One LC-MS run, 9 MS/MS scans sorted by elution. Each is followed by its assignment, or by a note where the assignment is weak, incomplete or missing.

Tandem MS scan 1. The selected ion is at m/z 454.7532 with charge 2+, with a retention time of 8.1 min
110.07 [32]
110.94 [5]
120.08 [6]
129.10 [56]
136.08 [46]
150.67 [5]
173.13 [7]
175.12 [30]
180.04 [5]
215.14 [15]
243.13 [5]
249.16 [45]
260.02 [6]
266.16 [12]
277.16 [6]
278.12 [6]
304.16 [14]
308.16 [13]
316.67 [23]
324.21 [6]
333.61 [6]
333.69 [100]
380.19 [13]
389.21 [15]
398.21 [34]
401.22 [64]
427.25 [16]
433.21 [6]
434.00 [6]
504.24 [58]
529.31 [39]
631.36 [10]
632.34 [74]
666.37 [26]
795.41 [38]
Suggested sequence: LEHKPER
ID confidence: high, 99%
Modifications: none
Share of listed intensity explained: 52%
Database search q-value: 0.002
Source protein: Uncharacterized protein (SAMN02745219_00074, A0A1M6AAA5)
Fragment matches:
- y1, 175.12
- y2, 304.16
- y3, 401.22
- y4, 529.31
- y5, 666.37
- y5²⁺, 333.69
- y6, 795.41
- y6²⁺, 398.21
- b2, 243.13
- b3, 380.19
- y6-H2O²⁺, 389.21
- a2, 215.14
- int HK, 266.16
- H immonium, 110.07

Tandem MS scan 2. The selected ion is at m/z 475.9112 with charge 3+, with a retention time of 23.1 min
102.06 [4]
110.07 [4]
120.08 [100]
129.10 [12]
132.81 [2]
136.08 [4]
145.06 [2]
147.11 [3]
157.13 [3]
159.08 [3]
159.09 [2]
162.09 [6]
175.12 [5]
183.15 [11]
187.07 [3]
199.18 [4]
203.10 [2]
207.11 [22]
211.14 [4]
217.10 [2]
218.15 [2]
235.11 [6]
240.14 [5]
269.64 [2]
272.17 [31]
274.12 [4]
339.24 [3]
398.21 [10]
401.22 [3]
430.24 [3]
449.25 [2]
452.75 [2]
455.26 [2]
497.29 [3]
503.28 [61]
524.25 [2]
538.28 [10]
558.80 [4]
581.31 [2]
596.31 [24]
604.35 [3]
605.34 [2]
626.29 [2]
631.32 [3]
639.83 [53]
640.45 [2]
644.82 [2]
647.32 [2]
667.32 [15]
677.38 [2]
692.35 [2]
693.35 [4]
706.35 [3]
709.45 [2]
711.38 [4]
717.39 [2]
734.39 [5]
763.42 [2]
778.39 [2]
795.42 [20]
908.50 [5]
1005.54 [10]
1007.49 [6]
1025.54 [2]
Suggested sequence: FSGEPIKEHEPR
ID confidence: high, 99%
Modifications: none
Share of listed intensity explained: 82%
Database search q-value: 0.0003
Source protein: Methylenetetrahydrofolate reductase (SAMN02745219_00964, A0A1M6DLP4)
Fragment matches:
- y1, 175.12
- y2, 272.17
- y3, 401.22
- y4, 538.28
- y4²⁺, 269.64
- y5, 667.32
- y6, 795.42
- y6²⁺, 398.21
- y7, 908.50
- y8, 1005.54
- y8²⁺, 503.28
- y10²⁺, 596.31
- y11²⁺, 639.83
- b2, 235.11
- b6, 631.32
- y6-NH3, 778.39
- y9-H2O²⁺, 558.80
- b2-H2O, 217.10
- b3-H2O, 274.12
- b9-H2O, 1007.49
- a2, 207.11
- int SG, 145.06
- int GE-CO, 159.08
- int PI-CO, 183.15
- int GE, 187.07
- int PI, 211.14
- int PIK, 339.24
- int PIKEH, 605.34
- int PIKEHE, 734.39
- E immonium, 102.06
- H immonium, 110.07
- F immonium, 120.08

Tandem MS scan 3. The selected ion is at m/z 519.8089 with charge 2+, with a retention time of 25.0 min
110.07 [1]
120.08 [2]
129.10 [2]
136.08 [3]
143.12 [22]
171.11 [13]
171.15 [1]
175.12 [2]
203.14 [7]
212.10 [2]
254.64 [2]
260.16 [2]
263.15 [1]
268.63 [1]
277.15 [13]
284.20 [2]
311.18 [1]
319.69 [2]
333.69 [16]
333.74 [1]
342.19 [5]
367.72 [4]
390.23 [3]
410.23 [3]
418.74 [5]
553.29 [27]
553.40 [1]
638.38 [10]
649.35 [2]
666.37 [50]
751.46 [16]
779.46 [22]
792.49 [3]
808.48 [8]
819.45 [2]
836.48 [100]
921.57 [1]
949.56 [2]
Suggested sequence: RANPNLIGIA
ID confidence: high, 99%
Modifications: none
Share of listed intensity explained: 92%
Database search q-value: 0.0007
Fragment matches:
- y2, 203.14
- y3, 260.16
- b3, 342.19
- b5, 553.29
- b5²⁺, 277.15
- b6, 666.37
- b6²⁺, 333.69
- b7, 779.46
- b7²⁺, 390.23
- b8, 836.48
- b8²⁺, 418.74
- b9, 949.56
- b5-NH3²⁺, 268.63
- b6-NH3, 649.35
- b8-NH3, 819.45
- b8-NH3²⁺, 410.23
- a6, 638.38
- a7, 751.46
- a8, 808.48
- a9, 921.57
- int IG-CO, 143.12
- int IG, 171.11
- int NP, 212.10
- int LIG, 284.20

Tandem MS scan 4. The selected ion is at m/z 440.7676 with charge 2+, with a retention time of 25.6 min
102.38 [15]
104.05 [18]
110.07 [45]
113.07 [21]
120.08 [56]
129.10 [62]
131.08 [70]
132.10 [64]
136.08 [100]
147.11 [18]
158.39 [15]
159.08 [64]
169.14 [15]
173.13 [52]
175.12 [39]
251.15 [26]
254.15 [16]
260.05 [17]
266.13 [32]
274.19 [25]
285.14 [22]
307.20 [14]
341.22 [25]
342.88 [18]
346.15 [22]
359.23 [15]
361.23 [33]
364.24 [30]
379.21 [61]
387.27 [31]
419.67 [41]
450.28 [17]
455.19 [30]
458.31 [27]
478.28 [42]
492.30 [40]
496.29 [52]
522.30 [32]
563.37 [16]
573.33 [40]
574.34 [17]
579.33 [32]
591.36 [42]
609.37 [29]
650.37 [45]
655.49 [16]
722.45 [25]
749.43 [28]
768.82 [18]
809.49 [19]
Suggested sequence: ASIIHQVL
ID confidence: high, 99%
Modifications: none
Share of listed intensity explained: 43%
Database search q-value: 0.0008
Fragment matches:
- y1, 132.10
- y3, 359.23
- y4, 496.29
- y5, 609.37
- y6, 722.45
- y7, 809.49
- b2, 159.08
- b5, 522.30
- b6, 650.37
- b7, 749.43
- y3-H2O, 341.22
- y4-H2O, 478.28
- b3-H2O, 254.15
- a2, 131.08
- int IIH, 364.24
- int IHQ, 379.21
- int IIHQ, 492.30
- H immonium, 110.07

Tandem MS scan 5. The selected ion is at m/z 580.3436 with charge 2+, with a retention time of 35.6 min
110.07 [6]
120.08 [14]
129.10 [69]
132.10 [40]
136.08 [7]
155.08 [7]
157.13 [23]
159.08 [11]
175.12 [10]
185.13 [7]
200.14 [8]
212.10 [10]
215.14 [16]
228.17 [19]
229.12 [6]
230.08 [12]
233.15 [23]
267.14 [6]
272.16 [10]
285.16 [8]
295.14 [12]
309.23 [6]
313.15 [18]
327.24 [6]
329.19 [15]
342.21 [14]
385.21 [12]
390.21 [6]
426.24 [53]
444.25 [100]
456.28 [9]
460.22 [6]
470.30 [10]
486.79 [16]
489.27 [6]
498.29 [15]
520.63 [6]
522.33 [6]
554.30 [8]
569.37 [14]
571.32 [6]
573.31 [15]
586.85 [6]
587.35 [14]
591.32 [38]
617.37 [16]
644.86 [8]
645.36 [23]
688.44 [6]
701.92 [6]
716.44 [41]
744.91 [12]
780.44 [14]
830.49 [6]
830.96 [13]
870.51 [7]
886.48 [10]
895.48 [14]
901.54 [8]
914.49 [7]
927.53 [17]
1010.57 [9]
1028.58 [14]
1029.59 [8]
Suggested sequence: VKVELFPGGTL
ID confidence: high, 99%
Modifications: none
Share of listed intensity explained: 58%
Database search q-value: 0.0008
Source protein: TRAP-type C4-dicarboxylate transport system, substrate-binding protein (SAMN02745219_00230, A0A1M6APT6)
Fragment matches:
- y1, 132.10
- y2, 233.15
- y5, 444.25
- y6, 591.32
- b2, 228.17
- b3, 327.24
- b4, 456.28
- b5, 569.37
- b6, 716.44
- b8, 870.51
- b9, 927.53
- b10, 1028.58
- y2-H2O, 215.14
- y3-H2O, 272.16
- y4-H2O, 329.19
- y5-H2O, 426.24
- y6-H2O, 573.31
- y9-H2O, 914.49
- b3-H2O, 309.23
- b10-H2O, 1010.57
- a6, 688.44
- int PG, 155.08
- int GT, 159.08
- int PGG, 212.10
- int VE, 229.12
- int PGGT, 313.15
- int VEL, 342.21
- int KVEL, 470.30
- int VELF, 489.27
- F immonium, 120.08

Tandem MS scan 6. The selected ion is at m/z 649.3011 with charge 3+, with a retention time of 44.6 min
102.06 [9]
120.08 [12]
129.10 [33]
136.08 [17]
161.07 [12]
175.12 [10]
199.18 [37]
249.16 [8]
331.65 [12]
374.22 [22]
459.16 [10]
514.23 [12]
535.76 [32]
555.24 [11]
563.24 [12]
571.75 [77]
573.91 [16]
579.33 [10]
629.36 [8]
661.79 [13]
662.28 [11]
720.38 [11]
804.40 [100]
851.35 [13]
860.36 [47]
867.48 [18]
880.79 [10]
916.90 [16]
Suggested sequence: LIGPQDFFADPAFDQAR plus a calcium ion in place of two protons (+37.947 Da), site not determined
ID confidence: low, 40%
Competing matches: another sequence or form [low, 60%]
Fragment matches:
- y1, 175.12
- y3, 374.22
- y7, 804.40
- y15²⁺, 860.36
- y15³⁺, 573.91
- y16²⁺, 916.90
- b6, 662.28
- y15-H2O²⁺, 851.35
- a2, 199.18
- F immonium, 120.08

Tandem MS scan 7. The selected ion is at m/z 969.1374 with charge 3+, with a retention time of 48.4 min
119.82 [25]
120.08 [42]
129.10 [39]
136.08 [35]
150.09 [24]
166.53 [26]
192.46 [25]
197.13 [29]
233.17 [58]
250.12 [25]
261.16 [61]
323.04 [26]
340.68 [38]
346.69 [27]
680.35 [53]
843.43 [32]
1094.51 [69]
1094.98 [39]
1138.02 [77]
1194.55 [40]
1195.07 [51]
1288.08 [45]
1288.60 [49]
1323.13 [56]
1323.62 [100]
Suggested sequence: FLAGEISPNTFVNIMDQYYPAHEAR, carrying a sodium ion in place of a proton (+21.982 Da) at an undetermined site
ID confidence: low, 40%
Competing matches: another sequence or form [low, 60%]
Fragment matches:
- y6, 680.35
- y6²⁺, 340.68
- y18²⁺, 1094.51
- y19²⁺, 1138.02
- y20²⁺, 1194.55
- y23²⁺, 1323.13
- b2, 261.16
- a2, 233.17
- F immonium, 120.08
- Y immonium, 136.08

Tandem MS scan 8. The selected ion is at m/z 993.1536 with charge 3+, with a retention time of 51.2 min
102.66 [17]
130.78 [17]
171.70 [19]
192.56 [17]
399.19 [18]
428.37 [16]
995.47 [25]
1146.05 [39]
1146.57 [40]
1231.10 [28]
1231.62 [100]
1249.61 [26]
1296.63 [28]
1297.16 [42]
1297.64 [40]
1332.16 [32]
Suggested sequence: SGAVAMGLSAINLYIGQAAGDNTVEDYVR with a sodium ion in place of a proton (+21.982 Da); the site is not settled
ID confidence: low, 40%
Competing matches: another sequence or form [low, 60%]
Fragment matches:
- y8, 995.47
- y21²⁺, 1146.05
- y23²⁺, 1231.10
- y24²⁺, 1296.63
- y25²⁺, 1332.16

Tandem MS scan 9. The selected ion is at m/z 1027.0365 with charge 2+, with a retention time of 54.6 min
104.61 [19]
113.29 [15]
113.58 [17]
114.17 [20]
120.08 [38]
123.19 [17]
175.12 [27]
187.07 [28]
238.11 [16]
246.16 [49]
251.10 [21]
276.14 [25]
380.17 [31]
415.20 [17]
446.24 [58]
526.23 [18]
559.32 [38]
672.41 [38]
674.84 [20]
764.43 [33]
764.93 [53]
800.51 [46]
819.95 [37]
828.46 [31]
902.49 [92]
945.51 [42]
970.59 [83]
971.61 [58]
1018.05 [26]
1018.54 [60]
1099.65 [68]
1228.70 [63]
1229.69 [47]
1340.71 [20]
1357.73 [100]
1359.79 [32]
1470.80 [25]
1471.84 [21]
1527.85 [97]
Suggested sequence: YSFQGLEEEGLKLLAEAR
ID confidence: high, 99%
Modifications: none
Share of listed intensity explained: 75%
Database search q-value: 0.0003
Fragment matches:
- y1, 175.12
- y2, 246.16
- y4, 446.24
- y5, 559.32
- y6, 672.41
- y7, 800.51
- y9, 970.59
- y10, 1099.65
- y11, 1228.70
- y12, 1357.73
- y13, 1470.80
- y14, 1527.85
- y14²⁺, 764.43
- y15²⁺, 828.46
- y17²⁺, 945.51
- b2, 251.10
- b4, 526.23
- y12-NH3, 1340.71
- y15-NH3²⁺, 819.95
- b3-H2O, 380.17
- precursor-H2O²⁺, 1018.05
- precursor-NH3²⁺, 1018.54
- int EG, 187.07
- int FQ, 276.14
- F immonium, 120.08
- y14²⁺ M+1, 764.93

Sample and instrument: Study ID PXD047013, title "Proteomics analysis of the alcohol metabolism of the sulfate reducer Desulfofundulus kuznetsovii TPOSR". organism=Desulfofundulus sp. TPOSR. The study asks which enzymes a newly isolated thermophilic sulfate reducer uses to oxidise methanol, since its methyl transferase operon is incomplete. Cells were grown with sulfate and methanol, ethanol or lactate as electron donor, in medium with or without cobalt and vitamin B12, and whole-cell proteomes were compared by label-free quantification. Conditions of this sample: strain: TPOSR (DSM 110707); genome: GCF_011393055.1; material: cells; treatment: lactate (20 mM) as electron donor; time: mid-exponential phase. For digestion, trypsin was used. Instrument used: Orbitrap Exploris 480. Fragmentation used: HCD.